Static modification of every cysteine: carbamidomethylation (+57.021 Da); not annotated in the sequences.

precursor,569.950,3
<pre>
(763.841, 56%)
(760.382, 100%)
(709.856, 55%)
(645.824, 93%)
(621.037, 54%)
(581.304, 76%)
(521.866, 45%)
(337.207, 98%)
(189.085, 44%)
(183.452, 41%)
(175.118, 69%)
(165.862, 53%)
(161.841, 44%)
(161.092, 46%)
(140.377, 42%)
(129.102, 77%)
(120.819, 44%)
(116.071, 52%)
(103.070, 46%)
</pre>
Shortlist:
- STTQELMEDDRVKR (confidence 0.90)
Modifications: none
Bonds covered: 6 of 13
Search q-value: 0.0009
From protein: Epiplakin (EPPK1, P58107)
Location: 2205-2218
Organism: Homo sapiens
Observed mass: 1706.828 Da
Fragment annotation: a2 161.092 | y1 175.118 | b2 189.085 | y5²⁺ 337.207 | y9²⁺ 581.304 | y10²⁺ 645.824 | y11²⁺ 709.856 | y12²⁺ 760.382

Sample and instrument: Sample source (organism): Homo sapiens. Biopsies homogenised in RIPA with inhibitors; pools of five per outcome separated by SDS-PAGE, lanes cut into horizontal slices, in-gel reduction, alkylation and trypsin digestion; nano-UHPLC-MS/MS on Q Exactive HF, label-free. Recorded for this sample: run type: fraction series; material: kidney cortex biopsy, pooled; fraction: gel slice 03. The protease used was trypsin. The peptides were measured on Q Exactive HF.